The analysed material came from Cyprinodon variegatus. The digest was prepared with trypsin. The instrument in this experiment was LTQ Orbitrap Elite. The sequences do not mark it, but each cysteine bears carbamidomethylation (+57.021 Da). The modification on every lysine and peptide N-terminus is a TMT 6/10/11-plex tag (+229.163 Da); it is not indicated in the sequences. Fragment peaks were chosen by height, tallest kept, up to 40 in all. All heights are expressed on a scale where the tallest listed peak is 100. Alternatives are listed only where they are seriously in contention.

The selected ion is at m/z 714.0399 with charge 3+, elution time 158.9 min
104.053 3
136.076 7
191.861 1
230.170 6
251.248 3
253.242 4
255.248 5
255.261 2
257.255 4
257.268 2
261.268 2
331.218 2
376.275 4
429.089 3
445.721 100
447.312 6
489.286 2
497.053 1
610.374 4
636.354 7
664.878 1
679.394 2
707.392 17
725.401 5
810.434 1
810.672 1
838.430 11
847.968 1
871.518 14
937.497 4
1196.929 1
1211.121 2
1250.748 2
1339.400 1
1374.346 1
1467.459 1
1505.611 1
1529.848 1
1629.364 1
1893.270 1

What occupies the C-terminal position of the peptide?
K, lysine.

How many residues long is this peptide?
Length: 15 residues.

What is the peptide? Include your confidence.
TTGFAMVYDSLDYAK (confidence 0.99)

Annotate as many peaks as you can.
376.28 -> y1, 447.31 -> y2, 610.37 -> y3, 725.40 -> y4, 331.22 -> b1, 489.29 -> b3, 636.35 -> b4, 707.39 -> b5, 838.43 -> b6, 937.50 -> b7, 679.39 -> a5, 810.43 -> a6, 104.05 -> immonium M, 136.08 -> immonium Y, 230.17 -> cleaved tag

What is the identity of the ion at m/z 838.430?
At m/z 838.430: b6, corresponding to the first 6 residues (TTGFAM), charge 1+.

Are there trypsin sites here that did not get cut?
None.